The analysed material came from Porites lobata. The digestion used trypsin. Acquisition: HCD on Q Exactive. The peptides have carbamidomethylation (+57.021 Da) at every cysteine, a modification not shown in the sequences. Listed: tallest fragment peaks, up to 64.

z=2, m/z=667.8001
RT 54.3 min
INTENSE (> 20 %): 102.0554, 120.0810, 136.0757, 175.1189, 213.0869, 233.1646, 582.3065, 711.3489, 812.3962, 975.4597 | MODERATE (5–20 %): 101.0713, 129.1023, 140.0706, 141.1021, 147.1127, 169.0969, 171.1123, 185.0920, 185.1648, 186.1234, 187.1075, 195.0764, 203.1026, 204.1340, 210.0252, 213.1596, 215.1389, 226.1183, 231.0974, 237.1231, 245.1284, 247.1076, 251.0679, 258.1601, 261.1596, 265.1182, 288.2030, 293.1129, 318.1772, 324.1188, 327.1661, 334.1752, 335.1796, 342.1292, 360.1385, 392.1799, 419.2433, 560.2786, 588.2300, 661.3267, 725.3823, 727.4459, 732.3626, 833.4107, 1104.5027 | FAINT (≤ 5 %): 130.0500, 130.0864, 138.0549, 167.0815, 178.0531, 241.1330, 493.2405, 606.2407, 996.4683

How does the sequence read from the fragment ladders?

Converting the precursor at m/z 667.8001 (2+) to neutral mass gives 1333.586 Da.

The y ions, taken from the C-terminus, build up from water plus a proton (19.018):
y1 175.1189: +156.1011 = R
y2 288.2030: +113.0841 = L/I
y3 419.2433: +131.0403 = M
y4 582.3065: +163.0632 = Y
y5 711.3489: +129.0424 = E
y6 812.3962: +101.0473 = T
y7 975.4597: +163.0635 = Y
y8 1104.5027: +129.0430 = E
Final y -> MH+: 230.09 = maybe E + T, or M + V; order not shown

b series, reading in from the N-terminus, initial value a proton (1.007):
b2 231.0974: +230.0901 = maybe E + T, or M + V; order not shown
b3 360.1385: +129.0411 = E

Putting the steps together: [230.0901]EYTEYMLR. This is not a full sequence. L = Leu or Ile.

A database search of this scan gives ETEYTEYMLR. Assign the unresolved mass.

ET weighs 230.090, for the gap of 230.0901.
The peptide's calculated mass is 1333.586 Da.

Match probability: 0.99
Interpreted peaks:
| m/z | ion |
|---|---|
| 102.06 | a1 |
| 136.08 | imm. Y |
| 175.12 | y1 |
| 203.10 | a2 |
| 213.09 | b2-H2O |
| 231.10 | b2 |
| 237.12 | internal YT-CO |
| 247.11 | internal YT-H2O |
| 265.12 | internal YT |
| 288.20 | y2 |
| 293.11 | internal EY |
| 342.13 | b3-H2O |
| 360.14 | b3 |
| 419.24 | y3 |
| 582.31 | y4 |
| 606.24 | b5-H2O |
| 711.35 | y5 |
| 812.40 | y6 |
| 975.46 | y7 |
| 1104.50 | y8 |